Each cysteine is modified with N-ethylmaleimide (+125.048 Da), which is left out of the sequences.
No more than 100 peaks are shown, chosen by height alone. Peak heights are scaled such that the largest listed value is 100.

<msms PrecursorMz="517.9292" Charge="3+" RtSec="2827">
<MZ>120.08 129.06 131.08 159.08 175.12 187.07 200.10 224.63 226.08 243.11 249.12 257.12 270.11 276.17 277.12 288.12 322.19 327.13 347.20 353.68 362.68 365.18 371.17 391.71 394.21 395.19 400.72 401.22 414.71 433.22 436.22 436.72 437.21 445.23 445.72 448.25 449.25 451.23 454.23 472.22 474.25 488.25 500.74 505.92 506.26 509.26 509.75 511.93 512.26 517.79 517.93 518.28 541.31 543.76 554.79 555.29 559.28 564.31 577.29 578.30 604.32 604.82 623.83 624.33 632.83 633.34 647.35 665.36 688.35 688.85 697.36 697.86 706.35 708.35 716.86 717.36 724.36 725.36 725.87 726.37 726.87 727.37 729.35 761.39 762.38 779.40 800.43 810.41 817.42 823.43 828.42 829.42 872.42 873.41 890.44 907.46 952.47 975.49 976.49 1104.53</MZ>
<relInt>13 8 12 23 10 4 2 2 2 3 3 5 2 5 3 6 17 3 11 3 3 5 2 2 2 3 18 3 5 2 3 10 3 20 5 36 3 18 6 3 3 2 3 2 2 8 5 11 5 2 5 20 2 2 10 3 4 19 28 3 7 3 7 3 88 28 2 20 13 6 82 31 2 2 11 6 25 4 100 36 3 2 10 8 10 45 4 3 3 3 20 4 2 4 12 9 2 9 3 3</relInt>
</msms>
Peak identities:
- 175.12: y(1) +R
- 276.17: y(2) +T
- 347.20: y(3) +A
- 448.25: y(4) +T
- 224.63: y(4)^2
- 577.29: y(5) +E
- 724.36: y(6) +F
- 362.68: y(6)^2
- 823.43: y(7) +V
- 952.47: y(8) +E
- 554.79: y(9)^2 +R
- 604.32: y(10)^2 +V
- 632.83: y(11)^2 +G
- 697.36: y(12)^2 +E
- 725.87: y(13)^2 +G
- 159.08: b(2) +TG
- 288.12: b(3) +E
- 729.35: b(7)
- 365.18: b(7)^2
- 828.42: b(8) +V
- 414.71: b(8)^2
- 975.49: b(9) +F
- 488.25: b(9)^2
- 1104.53: b(10) +E
- 559.28: y(5)-H2O
- 706.35: y(6)-H2O
- 353.68: y(6)-H2O^2
- 623.83: y(11)-H2O^2
- 688.35: y(12)-H2O^2
- 716.86: y(13)-H2O^2
- 270.11: b(3)-H2O
- 327.13: b(4)-H2O
- 810.41: b(8)-H2O
- 543.76: b(10)-H2O^2
- 131.08: a(2)
- 800.43: a(8)
- 511.93: prec-H2O^3
- 517.93: prec^3
- 187.07: internal GE
- 249.12: internal FE-CO
- 277.12: internal FE
- 120.08: Imm-F
- 449.25: y(4) iso1
- 512.26: prec-H2O^3 iso1
- 555.29: y(9)^2 iso1
- 578.30: y(5) iso1
- 604.82: y(10)^2 iso1
- 624.33: y(11)-H2O^2 iso1
- 633.34: y(11)^2 iso1
- 688.85: y(12)-H2O^2 iso1
- 697.86: y(12)^2 iso1
- 717.36: y(13)-H2O^2 iso1
- 725.36: y(6) iso1
- 726.37: y(13)^2 iso1
- 726.87: y(13)^2 iso2
- 727.37: y(13)^2 iso3
- 829.42: b(8) iso1
- 976.49: b(9) iso1
Possible sequences:
1) TGEGVREVFETATR 99%
PTMs: none
Calculated mass: 1550.7689 Da
Precursor mass error: -2.0 ppm
Share of listed intensity explained: 70%
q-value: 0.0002

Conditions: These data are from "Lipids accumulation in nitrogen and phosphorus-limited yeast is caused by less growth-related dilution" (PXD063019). The study's record names Yarrowia lipolytica and Rhodotorula toruloides. The sample: strain: IFO0880; material: cells; method: label-free data-dependent acquisition, Orbitrap Fusion Lumos. Peptides were generated by digestion with trypsin. Spectra were acquired by HCD fragmentation.